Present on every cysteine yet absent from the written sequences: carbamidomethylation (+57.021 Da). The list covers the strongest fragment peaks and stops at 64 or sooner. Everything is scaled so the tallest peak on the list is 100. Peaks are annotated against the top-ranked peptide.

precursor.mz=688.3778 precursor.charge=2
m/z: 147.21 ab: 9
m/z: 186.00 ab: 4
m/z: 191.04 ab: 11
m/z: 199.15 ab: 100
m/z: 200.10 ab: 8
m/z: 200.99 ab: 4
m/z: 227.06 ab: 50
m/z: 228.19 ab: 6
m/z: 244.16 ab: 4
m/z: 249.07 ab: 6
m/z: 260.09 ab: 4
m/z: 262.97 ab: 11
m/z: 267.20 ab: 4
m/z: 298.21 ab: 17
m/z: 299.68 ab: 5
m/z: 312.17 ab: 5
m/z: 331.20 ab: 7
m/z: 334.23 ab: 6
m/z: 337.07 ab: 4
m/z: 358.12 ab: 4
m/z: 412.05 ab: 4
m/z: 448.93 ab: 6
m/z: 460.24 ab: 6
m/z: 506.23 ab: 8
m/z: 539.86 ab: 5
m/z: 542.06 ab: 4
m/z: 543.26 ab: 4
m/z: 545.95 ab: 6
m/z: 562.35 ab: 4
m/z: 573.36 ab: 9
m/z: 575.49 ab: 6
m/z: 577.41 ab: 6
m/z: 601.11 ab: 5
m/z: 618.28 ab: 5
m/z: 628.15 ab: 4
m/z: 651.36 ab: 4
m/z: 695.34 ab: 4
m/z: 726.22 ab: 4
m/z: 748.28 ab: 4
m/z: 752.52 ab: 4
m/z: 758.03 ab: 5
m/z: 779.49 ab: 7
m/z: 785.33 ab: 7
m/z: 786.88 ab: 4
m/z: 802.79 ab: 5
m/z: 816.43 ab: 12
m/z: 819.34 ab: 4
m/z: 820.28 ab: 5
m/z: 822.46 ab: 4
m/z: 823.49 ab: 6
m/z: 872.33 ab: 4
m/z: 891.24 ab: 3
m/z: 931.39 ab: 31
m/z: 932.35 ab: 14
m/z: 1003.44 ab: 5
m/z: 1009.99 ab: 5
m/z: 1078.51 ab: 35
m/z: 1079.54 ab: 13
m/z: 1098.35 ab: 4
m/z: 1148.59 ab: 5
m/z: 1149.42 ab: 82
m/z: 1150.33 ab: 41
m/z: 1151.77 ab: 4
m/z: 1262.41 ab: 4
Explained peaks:
147.21: y1
260.09: y2
331.20: y3
460.24: y4
573.36: y5
816.43: y7
931.39: y8
1078.51: y9
539.86: y9^2
1149.42: y10
227.06: b2
298.21: b3
785.33: b7-H2O
199.15: a2
932.35: y8 13C
1079.54: y9 13C
1150.33: y10 13C
Peptide matches: {"LIAFDQDIEAIK": "confident"}
Theoretical neutral mass: 1374.7395 Da | Share of listed intensity explained: 65% | Backbone bonds with an ion: 9 of 11 | Protein match: Ribosomal RNA small subunit methyltransferase H (rsmH, D6GRU5) | Location: 48-59 | Measured neutral mass: 1374.741 Da

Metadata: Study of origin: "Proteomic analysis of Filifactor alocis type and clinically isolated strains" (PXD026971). In terms of species, the sample is from Filifactor alocis. The study compares the whole proteomes of a Filifactor alocis reference strain and nine clinical oral isolates by label-free quantification, in triplicate cultures per strain. Strains carrying the RTX toxin gene ftxA are compared with strains lacking it. The sample: material: cells; medium: fastidious anaerobe agar; time: 3 days; extract: tryptic digest (PreOmics iST). The protease used was trypsin. Fragment spectra were generated by HCD and measured on Orbitrap Fusion. Fragments were measured at unit resolution, so match them within 0.5 m/z.